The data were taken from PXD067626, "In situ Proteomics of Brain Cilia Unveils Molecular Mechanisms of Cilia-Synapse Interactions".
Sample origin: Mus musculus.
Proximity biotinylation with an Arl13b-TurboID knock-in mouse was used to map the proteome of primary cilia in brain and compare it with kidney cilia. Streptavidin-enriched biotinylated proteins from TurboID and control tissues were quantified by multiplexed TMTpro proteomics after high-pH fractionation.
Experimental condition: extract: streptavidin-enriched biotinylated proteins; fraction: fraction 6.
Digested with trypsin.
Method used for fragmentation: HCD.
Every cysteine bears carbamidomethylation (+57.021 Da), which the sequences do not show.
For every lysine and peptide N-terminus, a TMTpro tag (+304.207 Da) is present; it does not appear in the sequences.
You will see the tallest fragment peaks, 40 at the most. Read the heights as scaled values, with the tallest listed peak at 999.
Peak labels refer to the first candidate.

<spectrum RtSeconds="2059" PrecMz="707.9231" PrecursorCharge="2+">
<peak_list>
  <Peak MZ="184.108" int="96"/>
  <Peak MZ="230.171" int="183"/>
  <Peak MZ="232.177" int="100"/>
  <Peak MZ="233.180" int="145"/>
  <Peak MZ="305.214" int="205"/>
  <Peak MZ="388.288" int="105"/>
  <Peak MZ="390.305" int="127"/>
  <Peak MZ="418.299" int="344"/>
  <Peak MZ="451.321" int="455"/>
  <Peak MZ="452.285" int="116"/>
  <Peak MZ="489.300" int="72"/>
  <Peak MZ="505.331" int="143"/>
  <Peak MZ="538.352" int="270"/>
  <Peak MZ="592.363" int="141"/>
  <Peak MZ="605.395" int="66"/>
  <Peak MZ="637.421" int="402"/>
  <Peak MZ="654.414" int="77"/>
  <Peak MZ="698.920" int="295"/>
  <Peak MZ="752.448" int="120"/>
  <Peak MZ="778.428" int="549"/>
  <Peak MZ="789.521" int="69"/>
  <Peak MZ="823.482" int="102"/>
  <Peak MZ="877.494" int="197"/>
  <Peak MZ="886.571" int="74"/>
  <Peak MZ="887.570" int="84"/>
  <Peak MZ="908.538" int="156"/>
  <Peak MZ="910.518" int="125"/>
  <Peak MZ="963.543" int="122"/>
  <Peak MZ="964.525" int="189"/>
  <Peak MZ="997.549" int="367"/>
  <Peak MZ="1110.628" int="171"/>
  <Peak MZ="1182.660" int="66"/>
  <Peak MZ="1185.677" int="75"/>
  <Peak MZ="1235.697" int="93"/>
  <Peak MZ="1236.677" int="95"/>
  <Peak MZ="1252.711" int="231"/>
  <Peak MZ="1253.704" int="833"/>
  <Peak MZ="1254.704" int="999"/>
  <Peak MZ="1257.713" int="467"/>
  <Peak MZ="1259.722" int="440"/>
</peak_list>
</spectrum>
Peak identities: 451.321 = y1, 538.352 = y2, 637.421 = y3, 752.448 = y4, 823.482 = y5, 910.518 = y6, 997.549 = y7, 418.299 = b1, 505.331 = b2, 592.363 = b3, 778.428 = b5, 877.494 = b6, 964.525 = b7, 390.305 = a1, 698.920 = precursor-H2O++, 305.214 = intact tag
Best match: LSSADVSK
Probability: 0.99
Mods: only the fixed ones | Backbone bonds with an ion: 7 of 7 | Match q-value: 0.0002 | From protein: Syntaxin-binding protein 5-like (Stxbp5l, Q5DQR4) | Protein's organism: Mus musculus | Observed mass: 1413.832 Da